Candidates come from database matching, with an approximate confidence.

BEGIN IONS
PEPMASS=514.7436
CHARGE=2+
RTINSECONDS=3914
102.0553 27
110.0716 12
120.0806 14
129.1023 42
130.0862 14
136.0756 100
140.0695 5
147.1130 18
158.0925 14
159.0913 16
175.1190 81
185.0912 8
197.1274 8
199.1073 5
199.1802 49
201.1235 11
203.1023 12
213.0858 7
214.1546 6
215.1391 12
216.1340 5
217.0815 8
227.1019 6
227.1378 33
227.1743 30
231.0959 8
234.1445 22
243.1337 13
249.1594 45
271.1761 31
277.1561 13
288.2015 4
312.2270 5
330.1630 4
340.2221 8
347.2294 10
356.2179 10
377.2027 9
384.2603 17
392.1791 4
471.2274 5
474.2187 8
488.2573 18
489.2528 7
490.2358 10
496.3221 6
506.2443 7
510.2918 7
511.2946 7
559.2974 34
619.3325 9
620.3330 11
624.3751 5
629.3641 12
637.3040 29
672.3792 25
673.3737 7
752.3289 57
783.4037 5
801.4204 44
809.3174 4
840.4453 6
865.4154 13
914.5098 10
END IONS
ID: YLDFSNNR
Reliability: firm
Precursor mass error: +0.3 ppm
Bonds covered: 5 of 7
Protein: Toll-like receptor 7 (Tlr7, P58681)
Species: Mus musculus
Precursor neutral mass: 1027.473 Da
Order taken from the database: S5-N7
Annotated peaks:
ion	m/z
imm F	120.0806
imm Y	136.0756
y1-NH3	158.0925
y1	175.1190
a2	249.1594
b2	277.1561
b3	392.1791
y4	490.2358
y5	637.3040
y6	752.3289
y7	865.4154

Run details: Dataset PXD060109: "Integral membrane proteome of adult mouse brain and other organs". The sample analysed here came from Mus musculus. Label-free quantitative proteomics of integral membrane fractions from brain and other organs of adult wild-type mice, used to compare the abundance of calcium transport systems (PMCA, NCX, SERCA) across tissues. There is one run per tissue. Experimental condition: genotype: wild type; material: spleen; extract: integral membrane fraction (carbonate-extracted); time: adult. Digestion enzyme: trypsin.